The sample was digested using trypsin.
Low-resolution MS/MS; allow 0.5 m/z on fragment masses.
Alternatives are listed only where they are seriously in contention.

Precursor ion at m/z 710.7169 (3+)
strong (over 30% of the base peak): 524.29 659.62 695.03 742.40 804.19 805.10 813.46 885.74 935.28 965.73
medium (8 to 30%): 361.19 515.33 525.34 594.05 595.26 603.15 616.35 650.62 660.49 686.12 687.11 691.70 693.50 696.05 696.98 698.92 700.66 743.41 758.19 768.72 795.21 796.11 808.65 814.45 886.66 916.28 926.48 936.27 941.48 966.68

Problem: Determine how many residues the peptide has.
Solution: 20 residues long.

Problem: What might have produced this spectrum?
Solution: {"SIVSQTPGAISYLAFAYVDK": "fairly high, 90%"}

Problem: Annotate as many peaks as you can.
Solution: {"361.19": "y3", "515.33": "b5", "524.29": "y4", "525.34": "y4 iso1", "594.05": "b12-H2O^2", "595.26": "y5", "603.15": "b12^2", "616.35": "b6", "659.62": "b13^2", "686.12": "b14-H2O^2", "695.03": "b14^2", "742.40": "y6", "743.41": "y6 iso1", "758.19": "y14^2", "768.72": "b15^2", "804.19": "b16^2", "808.65": "y15^2", "813.46": "y7", "814.45": "y7 iso1", "885.74": "b17^2", "916.28": "y17^2", "926.48": "y8", "935.28": "b18^2", "965.73": "y18^2"}

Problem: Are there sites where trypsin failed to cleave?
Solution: No, none.